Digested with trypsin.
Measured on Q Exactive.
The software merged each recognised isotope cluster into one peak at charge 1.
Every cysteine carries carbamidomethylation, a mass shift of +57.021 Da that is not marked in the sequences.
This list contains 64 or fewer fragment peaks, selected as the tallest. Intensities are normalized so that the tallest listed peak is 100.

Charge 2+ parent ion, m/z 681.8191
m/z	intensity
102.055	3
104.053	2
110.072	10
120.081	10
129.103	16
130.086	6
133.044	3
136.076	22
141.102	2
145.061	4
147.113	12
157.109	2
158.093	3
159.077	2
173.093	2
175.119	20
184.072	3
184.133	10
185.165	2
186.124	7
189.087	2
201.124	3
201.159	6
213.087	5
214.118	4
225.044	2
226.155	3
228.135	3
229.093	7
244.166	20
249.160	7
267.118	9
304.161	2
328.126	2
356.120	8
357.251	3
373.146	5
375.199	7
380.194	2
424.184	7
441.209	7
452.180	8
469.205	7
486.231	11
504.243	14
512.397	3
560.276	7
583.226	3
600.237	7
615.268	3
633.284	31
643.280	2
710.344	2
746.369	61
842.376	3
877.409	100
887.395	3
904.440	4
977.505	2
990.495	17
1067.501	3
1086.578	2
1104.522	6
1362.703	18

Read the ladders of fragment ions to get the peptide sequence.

For precursor m/z 681.8191 and charge 2+: neutral mass 1361.624 Da.

From the C-terminus, the y series, with water plus one proton (19.018) as its origin:
y1 175.119: +156.101 = R
y2 304.161: +129.042 = E
y3 375.199: +71.038 = A
y4 504.243: +129.044 = E
y5 633.284: +129.041 = E
y6 746.369: +113.085 = L/I
y7 877.409: +131.040 = M
y8 990.495: +113.086 = L/I
What is left from the last y ion to MH+: 372.14 = a gap that this step does not resolve

Start at 1.007 (a proton) and follow the b series from the N-terminus:
b2 145.061: +144.054 = maybe G + S; order not shown
b4 373.146: +228.085 = maybe M + P, or N + N; order not shown
b5 486.231: +113.085 = L/I

Sequence with mass gaps: [144.054][228.085]LMLEEAER. L = Leu or Ile.

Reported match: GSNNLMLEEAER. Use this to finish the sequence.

144.054: GS, 144.053 by calculation
228.085: NN, 228.086 by calculation
Its calculated mass is 1361.625 Da, and the precursor gives 1361.624.

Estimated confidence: 0.99
Fragment assignments: {"877.41": "y7", "746.37": "y6", "633.28": "y5", "175.12": "y1", "990.50": "y8", "504.24": "y4", "486.23": "b5", "356.12": "b4-NH3", "469.21": "b5-NH3", "375.20": "y3", "229.09": "int(NN)", "373.15": "b4", "145.06": "b2", "158.09": "y1-NH3", "842.38": "b8-NH3", "102.06": "E immonium", "615.27": "y5-H2O", "228.14": "int(NL)", "104.05": "M immonium", "304.16": "y2", "157.11": "y1-H2O"}